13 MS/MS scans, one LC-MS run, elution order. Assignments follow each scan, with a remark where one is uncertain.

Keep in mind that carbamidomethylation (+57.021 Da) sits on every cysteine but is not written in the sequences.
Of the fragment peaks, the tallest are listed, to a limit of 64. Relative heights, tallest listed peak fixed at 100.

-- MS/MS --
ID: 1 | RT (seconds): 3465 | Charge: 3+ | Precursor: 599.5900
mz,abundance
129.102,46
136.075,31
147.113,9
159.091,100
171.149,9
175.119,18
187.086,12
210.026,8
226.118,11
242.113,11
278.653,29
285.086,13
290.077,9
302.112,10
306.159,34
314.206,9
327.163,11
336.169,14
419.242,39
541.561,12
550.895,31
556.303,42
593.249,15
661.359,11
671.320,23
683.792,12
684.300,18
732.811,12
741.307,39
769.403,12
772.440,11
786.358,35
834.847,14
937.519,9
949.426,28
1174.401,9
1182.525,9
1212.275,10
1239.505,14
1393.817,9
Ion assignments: 175.119 (y1); 306.159 (y2); 419.242 (y3); 556.303 (y4); 278.653 (y4^2); 671.320 (y5); 336.169 (y5^2); 786.358 (y6); 949.426 (y7); 683.792 (y10^2); 741.307 (y11^2); 327.163 (y5-18^2); 732.811 (y11-17^2); 593.249 (prec-18^3); 302.112 (internal WD); 136.075 (immonium Y); 159.091 (immonium W)
Plausible peptides:
* GAWDKCEYDDHIMR picked at isotope +1 [confident, 99%]

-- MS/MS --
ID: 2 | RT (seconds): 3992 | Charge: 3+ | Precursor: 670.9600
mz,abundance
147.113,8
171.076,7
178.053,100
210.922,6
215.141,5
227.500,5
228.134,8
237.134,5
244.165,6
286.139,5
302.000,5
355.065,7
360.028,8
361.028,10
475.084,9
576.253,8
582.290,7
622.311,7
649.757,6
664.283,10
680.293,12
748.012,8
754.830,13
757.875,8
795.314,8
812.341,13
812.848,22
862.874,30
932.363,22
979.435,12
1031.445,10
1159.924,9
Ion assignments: 147.113 (y1); 664.283 (y6); 795.314 (y7); 932.363 (y8); 1031.445 (y9); 754.830 (y13^2); 812.341 (y14^2); 862.874 (y15^2); 286.139 (b3); 979.435 (b9); 812.848 (y14^2+i)
Plausible peptides:
* DGLTDAYDKVHMGNCGEK picked at isotope +1 [probable, 90%]

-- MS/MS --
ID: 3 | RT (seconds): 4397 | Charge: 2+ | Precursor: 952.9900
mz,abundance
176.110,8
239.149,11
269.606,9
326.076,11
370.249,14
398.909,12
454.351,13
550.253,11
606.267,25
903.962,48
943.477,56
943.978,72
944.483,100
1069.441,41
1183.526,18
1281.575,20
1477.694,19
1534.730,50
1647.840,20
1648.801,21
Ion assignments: 606.267 (y5); 1069.441 (y9); 1281.575 (y11); 1477.694 (y13); 1534.730 (y14); 1647.840 (y15); 370.249 (b3); 239.149 (b2-18); 943.477 (prec-18^2); 943.978 (prec-17^2); 944.483 (prec-17^2+i)
Plausible peptides:
* QKLGPVVIYGQDAECAR picked at isotope +1 [probable, 90%]

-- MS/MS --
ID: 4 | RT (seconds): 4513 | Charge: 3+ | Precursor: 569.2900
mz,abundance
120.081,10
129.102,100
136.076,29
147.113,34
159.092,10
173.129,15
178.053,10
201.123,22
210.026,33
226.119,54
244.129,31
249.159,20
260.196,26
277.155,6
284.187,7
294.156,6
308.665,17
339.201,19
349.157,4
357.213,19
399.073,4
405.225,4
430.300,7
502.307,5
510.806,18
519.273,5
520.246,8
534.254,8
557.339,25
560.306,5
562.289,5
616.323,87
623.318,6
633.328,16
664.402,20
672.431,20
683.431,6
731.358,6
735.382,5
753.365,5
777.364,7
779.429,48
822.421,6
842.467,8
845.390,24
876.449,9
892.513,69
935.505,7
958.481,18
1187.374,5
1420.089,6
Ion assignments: 405.225 (y3); 519.273 (y4); 616.323 (y5); 308.665 (y5^2); 731.358 (y6); 845.390 (y7); 958.481 (y8); 633.328 (y11^2); 842.467 (b8-18)
Plausible peptides:
* NPEVGHILNDPNVMR picked at isotope +1 [probable, 95%]

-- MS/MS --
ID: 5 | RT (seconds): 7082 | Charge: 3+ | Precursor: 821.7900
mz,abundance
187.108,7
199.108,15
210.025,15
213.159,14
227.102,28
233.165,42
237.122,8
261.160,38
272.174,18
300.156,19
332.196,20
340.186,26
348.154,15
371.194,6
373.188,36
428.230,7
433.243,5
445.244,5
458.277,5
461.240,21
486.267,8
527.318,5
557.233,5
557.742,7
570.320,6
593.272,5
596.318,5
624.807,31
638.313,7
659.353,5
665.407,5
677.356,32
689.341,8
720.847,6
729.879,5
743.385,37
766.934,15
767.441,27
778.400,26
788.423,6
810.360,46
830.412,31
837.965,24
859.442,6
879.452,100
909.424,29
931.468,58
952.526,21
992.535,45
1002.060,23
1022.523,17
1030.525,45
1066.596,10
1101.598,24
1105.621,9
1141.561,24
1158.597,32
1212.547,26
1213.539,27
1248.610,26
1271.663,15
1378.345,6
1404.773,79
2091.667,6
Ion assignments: 677.356 (y6); 778.400 (y7); 879.452 (y8); 992.535 (y9); 1105.621 (y10); 1404.773 (y13); 766.934 (y14^2); 837.965 (y16^2); 1101.598 (y21^2); 261.160 (b2); 332.196 (b3); 461.240 (b4); 689.341 (b6); 788.423 (b7); 859.442 (b8); 445.244 (y4-17); 659.353 (y6-18); 233.165 (a2); 433.243 (a4); 300.156 (internal AEV); 348.154 (internal FAE); 371.194 (internal EVAA); 767.441 (y14^2+i)
Plausible peptides:
* LFAEVEVAAKPTTLITTNTSSLR picked at isotope +1 [confident, 99%]

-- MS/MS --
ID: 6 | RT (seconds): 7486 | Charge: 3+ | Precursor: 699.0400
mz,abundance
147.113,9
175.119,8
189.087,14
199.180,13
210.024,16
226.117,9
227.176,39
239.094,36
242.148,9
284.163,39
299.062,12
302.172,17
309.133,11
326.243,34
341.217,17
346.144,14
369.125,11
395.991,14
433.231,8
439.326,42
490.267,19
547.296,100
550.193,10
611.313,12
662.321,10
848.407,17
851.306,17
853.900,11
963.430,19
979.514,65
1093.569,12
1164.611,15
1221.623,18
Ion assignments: 147.113 (y1); 979.514 (y8); 490.267 (y8^2); 1093.569 (y9); 547.296 (y9^2); 1164.611 (y10); 1221.623 (y11); 611.313 (y11^2); 189.087 (b2); 302.172 (b3); 433.231 (y7-17^2); 284.163 (b3-18); 199.180 (internal IL-28); 227.176 (internal IL); 242.148 (internal IQ); 346.144 (internal MVD)
Plausible peptides:
* TSILMVDLGANPDIQIEHK picked at isotope +1 [probable, 90%]

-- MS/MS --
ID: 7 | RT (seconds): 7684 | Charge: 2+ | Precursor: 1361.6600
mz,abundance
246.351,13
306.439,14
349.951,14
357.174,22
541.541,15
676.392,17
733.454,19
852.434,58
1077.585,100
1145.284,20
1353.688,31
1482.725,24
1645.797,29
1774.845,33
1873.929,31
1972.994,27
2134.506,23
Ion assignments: 852.434 (y7); 1077.585 (y9); 1353.688 (y11); 1482.725 (y12); 1645.797 (y13); 1774.845 (y14); 1873.929 (y15); 1972.994 (y16); 357.174 (b3)
Plausible peptides:
* LDQYQTVVEYEFEPKPAQYFAR picked at isotope +1 [likely, 80%]
* LDQYQ(+0.98)TVVEYEFEPKPAQYFAR [unlikely, 5%]

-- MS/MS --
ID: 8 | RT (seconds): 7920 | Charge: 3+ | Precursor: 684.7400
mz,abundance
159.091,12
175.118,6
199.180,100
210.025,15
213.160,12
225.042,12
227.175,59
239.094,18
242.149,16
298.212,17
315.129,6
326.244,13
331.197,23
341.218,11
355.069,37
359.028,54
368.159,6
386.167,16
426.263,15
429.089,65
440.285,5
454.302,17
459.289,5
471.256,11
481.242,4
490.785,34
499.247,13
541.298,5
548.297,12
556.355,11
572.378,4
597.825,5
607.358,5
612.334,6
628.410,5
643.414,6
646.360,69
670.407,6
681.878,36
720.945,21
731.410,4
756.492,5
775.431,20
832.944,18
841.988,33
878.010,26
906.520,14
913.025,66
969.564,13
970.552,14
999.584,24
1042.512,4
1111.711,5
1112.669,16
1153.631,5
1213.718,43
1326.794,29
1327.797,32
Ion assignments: 331.197 (y3); 459.289 (y4); 572.378 (y5); 643.414 (y6); 756.492 (y7); 999.584 (y9); 1112.669 (y10); 1213.718 (y11); 607.358 (y11^2); 1326.794 (y12); 841.988 (y16^2); 913.025 (y18^2); 969.564 (y19^2); 227.175 (b2); 298.212 (b3); 612.334 (b7); 199.180 (a2); 242.149 (internal QL); 315.129 (internal AGGE); 1327.797 (y12+i)
Plausible peptides:
* ILAAGGEIITLDQLALKSPK picked at isotope +1 [confident, 99%]

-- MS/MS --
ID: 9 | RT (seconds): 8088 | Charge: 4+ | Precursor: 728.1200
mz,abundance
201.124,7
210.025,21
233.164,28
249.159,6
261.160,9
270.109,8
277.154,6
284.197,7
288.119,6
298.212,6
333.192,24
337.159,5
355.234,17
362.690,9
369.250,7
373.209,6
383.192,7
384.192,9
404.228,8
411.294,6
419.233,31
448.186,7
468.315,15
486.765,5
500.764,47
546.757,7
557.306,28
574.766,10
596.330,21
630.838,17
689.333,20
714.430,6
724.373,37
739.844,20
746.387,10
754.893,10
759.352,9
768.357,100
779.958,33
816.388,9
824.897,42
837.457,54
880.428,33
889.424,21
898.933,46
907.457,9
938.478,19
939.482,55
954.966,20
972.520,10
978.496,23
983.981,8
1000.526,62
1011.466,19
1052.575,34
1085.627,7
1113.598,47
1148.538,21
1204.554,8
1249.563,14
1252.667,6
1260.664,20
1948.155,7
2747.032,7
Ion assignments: 333.192 (y2); 404.228 (y3); 880.428 (y7); 1011.466 (y8); 1148.538 (y9); 574.766 (y9^2); 1249.563 (y10); 739.844 (y13^2); 768.357 (y14^2); 824.897 (y15^2); 954.966 (y17^2); 724.373 (b6); 362.690 (b6^2); 837.457 (b7); 419.233 (b7^2); 1000.526 (b8); 500.764 (b8^2); 1113.598 (b9); 557.306 (b9^2); 1260.664 (b10); 630.838 (b10^2); 759.352 (y14-18^2); 816.388 (y15-17^2); 889.424 (y16-18^2); 972.520 (a8); 233.164 (internal LF-28); 249.159 (internal LY-28); 261.160 (internal LF); 277.154 (internal LY)
Plausible peptides:
* VRPQDQLYLFLGTGATHMGQQYAWK picked at isotope +1 [confident, 99%]

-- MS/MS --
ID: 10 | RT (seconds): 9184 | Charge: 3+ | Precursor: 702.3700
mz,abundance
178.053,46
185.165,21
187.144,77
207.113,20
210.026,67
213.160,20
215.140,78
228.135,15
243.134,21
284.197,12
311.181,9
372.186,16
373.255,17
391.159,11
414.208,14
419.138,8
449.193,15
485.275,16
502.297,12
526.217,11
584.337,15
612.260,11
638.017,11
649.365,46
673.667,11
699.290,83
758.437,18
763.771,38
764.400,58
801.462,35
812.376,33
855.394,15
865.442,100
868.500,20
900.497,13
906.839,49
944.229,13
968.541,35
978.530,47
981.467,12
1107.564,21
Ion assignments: 373.255 (y3); 502.297 (y4); 649.365 (y5); 764.400 (y6); 865.442 (y7); 978.530 (y8); 1107.564 (y9); 372.186 (b4); 485.275 (b5); 584.337 (b6); 868.500 (b9)
Plausible peptides:
* GTNVLVIGNEELTDFEVVR picked at isotope +1 [probable, 95%]

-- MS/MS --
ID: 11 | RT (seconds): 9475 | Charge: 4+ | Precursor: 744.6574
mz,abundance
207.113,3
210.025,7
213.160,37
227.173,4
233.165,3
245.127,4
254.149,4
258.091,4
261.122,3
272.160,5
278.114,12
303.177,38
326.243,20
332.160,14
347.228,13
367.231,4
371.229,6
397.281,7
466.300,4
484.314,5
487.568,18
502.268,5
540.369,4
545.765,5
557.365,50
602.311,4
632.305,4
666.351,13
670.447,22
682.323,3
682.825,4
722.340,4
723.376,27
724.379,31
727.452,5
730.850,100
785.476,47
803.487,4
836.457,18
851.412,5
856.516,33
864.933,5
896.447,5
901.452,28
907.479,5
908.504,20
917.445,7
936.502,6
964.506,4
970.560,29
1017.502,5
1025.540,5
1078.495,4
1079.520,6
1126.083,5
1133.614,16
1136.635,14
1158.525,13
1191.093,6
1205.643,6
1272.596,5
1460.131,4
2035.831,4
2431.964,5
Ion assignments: 347.228 (y3); 557.365 (y5); 670.447 (y6); 785.476 (y7); 856.516 (y8); 970.560 (y9); 1133.614 (y10); 1025.540 (y19^2); 213.160 (b2); 326.243 (b3); 397.281 (b4); 484.314 (b5); 466.300 (b5-18); 254.149 (internal LAS-18); 272.160 (internal LAS); 332.160 (internal PYA); 502.268 (internal PYAVA)
Plausible peptides:
* VILASLESLDN(+0.98)GKPYAVAYNADLPLSIK [possible, 45%]
* VILASLESLDNGKPYAVAYNADLPLSIK picked at isotope +1 [possible, 40%]

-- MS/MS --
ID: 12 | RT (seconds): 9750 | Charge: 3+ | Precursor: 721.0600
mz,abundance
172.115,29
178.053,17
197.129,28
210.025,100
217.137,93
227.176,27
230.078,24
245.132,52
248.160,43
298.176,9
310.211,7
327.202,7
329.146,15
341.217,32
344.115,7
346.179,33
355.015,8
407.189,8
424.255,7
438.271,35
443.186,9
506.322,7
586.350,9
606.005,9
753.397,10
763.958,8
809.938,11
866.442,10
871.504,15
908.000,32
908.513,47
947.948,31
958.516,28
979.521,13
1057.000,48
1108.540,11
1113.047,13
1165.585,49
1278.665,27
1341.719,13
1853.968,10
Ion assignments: 248.160 (y2); 866.442 (y7); 979.521 (y8); 1165.585 (y10); 1278.665 (y11); 753.397 (y13^2); 809.938 (y14^2); 908.000 (y16^2); 958.516 (y17^2); 245.132 (b2); 346.179 (b3); 217.137 (a2); 197.129 (internal PV); 227.176 (internal LL); 298.176 (internal TPV); 310.211 (internal PVI); 327.202 (internal VIN); 341.217 (internal INL); 424.255 (internal PVIN)
Plausible peptides:
* MLTPVINLLGEINNFKDTK picked at isotope +1 [confident, 99%]

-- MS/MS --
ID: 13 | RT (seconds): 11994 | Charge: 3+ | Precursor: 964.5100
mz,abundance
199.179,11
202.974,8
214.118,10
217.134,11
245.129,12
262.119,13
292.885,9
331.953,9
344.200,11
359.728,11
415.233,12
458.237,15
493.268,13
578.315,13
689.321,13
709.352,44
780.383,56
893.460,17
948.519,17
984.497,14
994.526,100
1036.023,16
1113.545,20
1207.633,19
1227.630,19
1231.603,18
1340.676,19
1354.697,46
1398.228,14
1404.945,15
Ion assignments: 493.268 (y4); 709.352 (y6); 780.383 (y7); 893.460 (y8); 994.526 (y9); 1207.633 (y11); 1354.697 (y12); 984.497 (b10); 1113.545 (b11); 1340.676 (b13); 199.179 (a2); 214.118 (internal VN); 217.134 (internal ML-28); 245.129 (internal ML); 262.119 (internal FN); 458.237 (internal VNML)
Plausible peptides:
* ILGGDVNMLAEINPVFNVTIASEQFAK picked at isotope +1 [probable, 90%]

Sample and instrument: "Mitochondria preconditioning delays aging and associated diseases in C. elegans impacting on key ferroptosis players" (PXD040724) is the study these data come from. Sampled organism(s): Caenorhabditis elegans. Digestion was done with trypsin. Mass spectrometer used: Q Exactive.